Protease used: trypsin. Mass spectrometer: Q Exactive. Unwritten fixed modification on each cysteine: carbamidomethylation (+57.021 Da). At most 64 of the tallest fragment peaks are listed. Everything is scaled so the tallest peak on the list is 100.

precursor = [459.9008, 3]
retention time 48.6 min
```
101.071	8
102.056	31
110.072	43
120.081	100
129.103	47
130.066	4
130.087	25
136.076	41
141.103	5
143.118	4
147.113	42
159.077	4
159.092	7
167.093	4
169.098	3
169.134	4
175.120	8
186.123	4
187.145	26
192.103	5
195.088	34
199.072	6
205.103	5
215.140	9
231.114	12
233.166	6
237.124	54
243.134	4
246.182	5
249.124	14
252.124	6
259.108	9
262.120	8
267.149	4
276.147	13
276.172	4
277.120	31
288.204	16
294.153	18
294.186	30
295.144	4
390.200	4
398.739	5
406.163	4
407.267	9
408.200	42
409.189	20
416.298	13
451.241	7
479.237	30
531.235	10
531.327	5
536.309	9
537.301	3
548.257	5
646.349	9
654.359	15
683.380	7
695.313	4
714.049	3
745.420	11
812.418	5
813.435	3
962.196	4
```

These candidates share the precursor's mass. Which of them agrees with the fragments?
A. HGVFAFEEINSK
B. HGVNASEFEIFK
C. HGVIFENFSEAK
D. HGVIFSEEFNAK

Selected: B, HGVNASEFEIFK. How many b and y ions does each candidate match? 3 for A, 10 for B, 3 for C and 3 for D.

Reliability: confident, 99%
Explained peaks:
E immonium 102.056
H immonium 110.072
F immonium 120.081
y1-H2O 129.103
y1-NH3 130.087
y1 147.113
int. AS 159.077
a2 167.093
b2 195.088
int. EI 243.134
int. EF-CO 249.124
int. EF-H2O 259.108
b3-H2O 276.147
y2-H2O 276.172
int. EF 277.120
y2 294.186
int. FEI 390.200
int. EFE 406.163
y3 407.267
b4 408.200
a5 451.241
b5 479.237
y4 536.309
b6-H2O 548.257
y5 683.380
b7 695.313
y6 812.418
Looks chimeric with: TLM[Oxidation]SWVDDIRK, 3+, precursor 460.57. Ions: b2 215.140, y3 416.298, y4 531.327, y5 646.349, y6 745.420